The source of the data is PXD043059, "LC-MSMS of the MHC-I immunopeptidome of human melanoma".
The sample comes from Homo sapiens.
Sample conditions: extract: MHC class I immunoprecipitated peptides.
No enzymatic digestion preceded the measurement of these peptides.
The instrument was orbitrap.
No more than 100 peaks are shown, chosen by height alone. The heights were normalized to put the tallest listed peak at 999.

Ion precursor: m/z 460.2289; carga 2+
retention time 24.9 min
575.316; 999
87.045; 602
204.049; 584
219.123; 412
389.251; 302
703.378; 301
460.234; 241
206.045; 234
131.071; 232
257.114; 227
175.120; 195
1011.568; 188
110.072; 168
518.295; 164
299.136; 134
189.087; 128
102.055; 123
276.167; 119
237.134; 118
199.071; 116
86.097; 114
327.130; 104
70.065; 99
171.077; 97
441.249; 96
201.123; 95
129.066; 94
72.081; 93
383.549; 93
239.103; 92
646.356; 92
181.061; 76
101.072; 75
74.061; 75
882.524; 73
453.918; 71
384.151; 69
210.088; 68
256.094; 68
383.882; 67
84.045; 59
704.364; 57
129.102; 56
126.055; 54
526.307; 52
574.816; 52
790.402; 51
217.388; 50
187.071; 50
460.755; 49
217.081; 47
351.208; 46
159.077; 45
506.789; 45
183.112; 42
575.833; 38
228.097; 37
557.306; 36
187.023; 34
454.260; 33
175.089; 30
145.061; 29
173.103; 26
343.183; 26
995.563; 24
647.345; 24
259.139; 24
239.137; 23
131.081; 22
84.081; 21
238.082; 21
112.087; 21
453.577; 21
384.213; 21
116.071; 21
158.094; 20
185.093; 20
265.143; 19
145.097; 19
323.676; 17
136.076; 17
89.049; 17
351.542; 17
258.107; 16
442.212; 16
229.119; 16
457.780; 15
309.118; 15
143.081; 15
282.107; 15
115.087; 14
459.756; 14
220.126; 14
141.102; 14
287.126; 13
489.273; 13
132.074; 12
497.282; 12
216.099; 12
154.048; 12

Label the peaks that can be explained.
imm T (74.061), imm E-H2O (84.045), imm L/I (86.097), a1 (102.055), imm R-NH3 (112.087), y1-NH3 (158.094), y1 (175.120), a2 (189.087), b2-H2O (199.071), internal SGA (216.099), b2 (217.081), b3-H2O (256.094), internal AGE (258.107), y2-NH3 (259.139), y2 (276.167), y6(2+) (323.676), b4-H2O (327.130), y7-H2O(2+) (343.183), b5-H2O (384.151), y3 (389.251), y4 (518.295), y5-H2O (557.306), y5 (575.316), y6 (646.356), y7 (703.378), y8 (790.402)

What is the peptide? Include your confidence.
ESGAGELTR (almost certain, 99%)

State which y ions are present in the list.
y1, y2, y3, y4, y5, y6, y7 and y8.

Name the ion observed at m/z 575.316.
m/z 575.316 is y5: the last 5 residues (GELTR), charge 1+.